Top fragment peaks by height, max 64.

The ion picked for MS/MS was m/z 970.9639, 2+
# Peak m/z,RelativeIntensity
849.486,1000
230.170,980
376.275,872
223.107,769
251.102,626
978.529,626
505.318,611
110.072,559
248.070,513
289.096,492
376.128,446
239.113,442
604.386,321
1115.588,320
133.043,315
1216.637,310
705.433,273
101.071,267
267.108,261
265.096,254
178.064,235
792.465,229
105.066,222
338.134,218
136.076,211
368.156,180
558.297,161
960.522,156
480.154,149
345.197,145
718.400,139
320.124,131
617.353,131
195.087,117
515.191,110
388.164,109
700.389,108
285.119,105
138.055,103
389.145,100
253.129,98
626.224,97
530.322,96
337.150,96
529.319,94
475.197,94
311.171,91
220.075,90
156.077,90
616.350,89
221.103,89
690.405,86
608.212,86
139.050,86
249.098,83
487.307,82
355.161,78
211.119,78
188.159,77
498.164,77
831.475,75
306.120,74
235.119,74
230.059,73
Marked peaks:
| m/z | ion |
|---|---|
| 376.275 | y1 +K[TMT6plex] |
| 505.318 | y2 +E |
| 604.386 | y3 +V |
| 705.433 | y4 +T |
| 792.465 | y5 +S |
| 849.486 | y6 +G |
| 978.529 | y7 +E |
| 1115.588 | y8 +H |
| 558.297 | y8^2+ |
| 1216.637 | y9 +T |
| 251.102 | b2 +SY |
| 338.134 | b3 +S |
| 498.164 | b4 +C[Carbamidomethyl] |
| 626.224 | b5 +Q |
| 487.307 | y2-H2O |
| 831.475 | y6-H2O |
| 960.522 | y7-H2O |
| 320.124 | b3-H2O |
| 480.154 | b4-H2O |
| 608.212 | b5-H2O |
| 223.107 | a2 |
| 211.119 | int TH-CO |
| 220.075 | int SC[Carbamidomethyl]-CO |
| 221.103 | int TH-H2O |
| 230.059 | int SC[Carbamidomethyl]-H2O |
| 239.113 | int TH |
| 248.070 | int SC[Carbamidomethyl] |
| 249.098 | int HE-H2O |
| 267.108 | int HE |
| 289.096 | int C[Carbamidomethyl]Q |
| 368.156 | int THE |
| 376.128 | int SC[Carbamidomethyl]Q |
| 388.164 | int C[Carbamidomethyl]QV |
| 475.197 | int SC[Carbamidomethyl]QV |
| 101.071 | imm Q |
| 110.072 | imm H |
| 133.043 | imm C(cam) |
| 136.076 | imm Y |
| 230.170 | whole tag |
Ranking:
- SYSC[Carbamidomethyl]QVTHEGSTVEK[TMT6plex] (prob. 0.99)
Modified residues: carbamidomethylation on C4 and a TMT 6/10/11-plex tag on K15
Elemental formula: C78[13C]4H130N21[15N]O30S
Precursor mass error: -0.8 ppm
Intensity explained: 81%
Backbone bonds with an ion: 13 of 14
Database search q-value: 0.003
Observed mass: 1939.913 Da
Residues the ladder does not order: S1-Y2

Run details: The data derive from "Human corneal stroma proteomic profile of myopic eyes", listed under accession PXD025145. The analysed material came from Homo sapiens. Recorded for this sample: run type: fraction series; material: corneal stroma tissue (surgical lenticule); clinical group: myopia; tmt channels: low myopia (3 pools) and high myopia (3 pools); fraction: fraction 2. Proteins were cut into peptides with trypsin. The spectra come from Q Exactive, and fragmentation was by HCD.